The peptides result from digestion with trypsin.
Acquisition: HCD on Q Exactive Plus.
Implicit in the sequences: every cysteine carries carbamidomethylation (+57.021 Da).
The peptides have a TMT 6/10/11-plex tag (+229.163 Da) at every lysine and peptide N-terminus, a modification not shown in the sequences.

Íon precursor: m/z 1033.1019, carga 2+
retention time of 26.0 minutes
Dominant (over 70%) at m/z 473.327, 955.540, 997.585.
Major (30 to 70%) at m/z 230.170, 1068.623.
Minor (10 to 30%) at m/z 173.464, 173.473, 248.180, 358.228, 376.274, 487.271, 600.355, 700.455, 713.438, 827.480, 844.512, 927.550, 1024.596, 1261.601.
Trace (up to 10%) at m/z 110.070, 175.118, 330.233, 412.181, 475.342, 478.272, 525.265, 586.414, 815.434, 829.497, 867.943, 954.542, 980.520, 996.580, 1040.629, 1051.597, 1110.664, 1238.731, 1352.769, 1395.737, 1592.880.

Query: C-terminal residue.
It is lysine (K).

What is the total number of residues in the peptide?
14 residues.

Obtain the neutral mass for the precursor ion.
Using (m/z − 1.00728) × 2, the mass is 2064.189 Da.

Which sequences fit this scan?
QELLNQIPAENLPK
Confidence: 99%

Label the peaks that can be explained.
230.170 = whole tag, 330.233 = a1, 358.228 = b1, 376.274 = y1, 412.181 = PAEN internal, 473.327 = y2, 487.271 = b2, 525.265 = PAENL internal, 586.414 = y3, 600.355 = b3, 700.455 = y4, 713.438 = b4, 827.480 = b5, 829.497 = y5, 927.550 = a6, 955.540 = b6, 997.585 = y7, 1024.596 = parent-NH3++, 1040.629 = a7, 1051.597 = b7-NH3, 1068.623 = b7, 1110.664 = y8, 1238.731 = y9, 1352.769 = y10, 1592.880 = b12